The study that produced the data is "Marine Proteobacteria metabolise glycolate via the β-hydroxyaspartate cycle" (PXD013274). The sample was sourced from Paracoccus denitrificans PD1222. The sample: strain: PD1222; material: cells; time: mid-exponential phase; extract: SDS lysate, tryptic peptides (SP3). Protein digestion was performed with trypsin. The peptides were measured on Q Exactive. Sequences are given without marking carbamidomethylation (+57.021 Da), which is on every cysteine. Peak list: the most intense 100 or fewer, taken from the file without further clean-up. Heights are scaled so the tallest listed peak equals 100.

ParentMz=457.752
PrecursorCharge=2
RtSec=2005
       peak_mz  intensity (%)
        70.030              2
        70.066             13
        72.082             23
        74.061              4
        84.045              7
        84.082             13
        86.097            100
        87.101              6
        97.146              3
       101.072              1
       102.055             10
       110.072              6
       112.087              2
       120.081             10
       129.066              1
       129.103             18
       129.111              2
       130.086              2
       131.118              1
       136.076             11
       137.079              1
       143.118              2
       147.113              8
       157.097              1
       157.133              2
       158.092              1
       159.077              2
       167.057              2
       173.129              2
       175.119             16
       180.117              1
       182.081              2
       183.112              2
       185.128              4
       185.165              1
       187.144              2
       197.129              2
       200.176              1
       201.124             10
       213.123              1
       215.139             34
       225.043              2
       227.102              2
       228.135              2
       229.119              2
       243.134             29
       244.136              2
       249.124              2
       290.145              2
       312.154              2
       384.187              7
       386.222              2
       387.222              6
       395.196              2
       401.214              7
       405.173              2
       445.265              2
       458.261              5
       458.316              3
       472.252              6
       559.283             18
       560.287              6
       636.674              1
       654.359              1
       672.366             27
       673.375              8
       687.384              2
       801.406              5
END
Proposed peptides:
* LELSAPER, probability 99%
Mods: none | Cleavages seen: 6 of 7 | Source protein: FAD-binding 9, siderophore-interacting domain protein (Pden_4240, A1B9W0) | Position in protein: 62-69 | Species: Paracoccus denitrificans | Residues the ladder does not order: P6-E7
Identified fragments: 70.066 is P immonium, 84.045 is E-18 immonium, 86.097 is L/I immonium, 87.101 is L/I immonium 13C, 102.055 is E immonium, 112.087 is R-17 immonium, 158.092 is y(1)-17, 159.077 is internal SA, 173.129 is internal LS-28, 175.119 is y(1), 183.112 is internal LS-18, 201.124 is internal LS, 215.139 is a(2), 227.102 is internal PE, 243.134 is b(2), 244.136 is b(2) 13C, 384.187 is y(3)-17, 401.214 is y(3), 472.252 is y(4), 559.283 is y(5), 560.287 is y(5) 13C, 654.359 is y(6)-18, 672.366 is y(6), 673.375 is y(6) 13C, 801.406 is y(7)